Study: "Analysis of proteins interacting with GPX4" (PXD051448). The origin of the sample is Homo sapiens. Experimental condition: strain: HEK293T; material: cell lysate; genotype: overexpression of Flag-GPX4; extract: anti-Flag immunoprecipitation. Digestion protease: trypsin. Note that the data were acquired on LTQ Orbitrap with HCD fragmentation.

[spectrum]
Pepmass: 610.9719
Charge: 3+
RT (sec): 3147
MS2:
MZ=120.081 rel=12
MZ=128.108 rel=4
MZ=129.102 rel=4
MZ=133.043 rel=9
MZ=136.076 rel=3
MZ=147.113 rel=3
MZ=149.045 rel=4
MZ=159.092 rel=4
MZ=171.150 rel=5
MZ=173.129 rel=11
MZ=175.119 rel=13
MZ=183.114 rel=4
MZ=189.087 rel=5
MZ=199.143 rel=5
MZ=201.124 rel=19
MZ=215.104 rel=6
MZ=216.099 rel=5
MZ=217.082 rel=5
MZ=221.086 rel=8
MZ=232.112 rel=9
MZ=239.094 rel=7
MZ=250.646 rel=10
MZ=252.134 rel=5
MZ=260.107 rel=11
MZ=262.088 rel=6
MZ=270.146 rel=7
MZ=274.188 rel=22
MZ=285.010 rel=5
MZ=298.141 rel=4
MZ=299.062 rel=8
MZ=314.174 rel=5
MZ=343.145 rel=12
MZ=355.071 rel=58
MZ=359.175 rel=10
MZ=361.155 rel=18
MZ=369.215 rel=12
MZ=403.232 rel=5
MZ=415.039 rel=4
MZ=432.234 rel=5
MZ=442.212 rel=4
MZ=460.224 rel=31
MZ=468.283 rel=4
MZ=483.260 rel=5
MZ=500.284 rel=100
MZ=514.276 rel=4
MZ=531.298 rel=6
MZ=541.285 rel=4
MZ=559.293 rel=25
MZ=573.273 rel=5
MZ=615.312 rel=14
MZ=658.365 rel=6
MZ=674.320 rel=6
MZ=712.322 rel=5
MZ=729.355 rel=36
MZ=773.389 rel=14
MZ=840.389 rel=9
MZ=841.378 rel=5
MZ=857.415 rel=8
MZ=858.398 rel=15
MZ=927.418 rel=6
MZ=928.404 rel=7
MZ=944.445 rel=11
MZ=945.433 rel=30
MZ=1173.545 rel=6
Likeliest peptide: VTC(+57.02)VVVDISQ(+0.98)NDPEVR, 0.98
Modifications: carbamidomethylation on C3 and deamidation on Q10
Chemical formula: C76H127N21O29S
Monoisotopic mass: 1829.8829 Da
Intensity explained: 73%
Bond coverage: 14 of 15
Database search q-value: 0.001
Observed mass: 1829.894 Da
Peak annotations:
133.043 C(cam) immonium
171.150 int(VV-CO)
173.129 a2
175.119 y1
183.114 b2-H2O
189.087 int(SQ(+0.98)-CO)
199.143 int(VV)
201.124 b2
215.104 int(VD)
217.082 int(SQ(+0.98))
232.112 int(C(+57.02)V-CO)
250.646 y4++
260.107 int(C(+57.02)V)
262.088 int(TC(+57.02))
274.188 y2
314.174 int(VVD)
343.145 b3-H2O
359.175 int(C(+57.02)VV)
361.155 b3
403.232 y3
442.212 b4-H2O
460.224 b4
483.260 y4-NH3
500.284 y4
531.298 a5
541.285 b5-H2O
559.293 b5
615.312 y5
658.365 b6
712.322 y6-NH3
729.355 y6
773.389 b7
840.389 y7-H2O
841.378 y7-NH3
857.415 y15-H2O++
858.398 y7
927.418 y8-H2O
928.404 y8-NH3
945.433 y8
1173.545 y10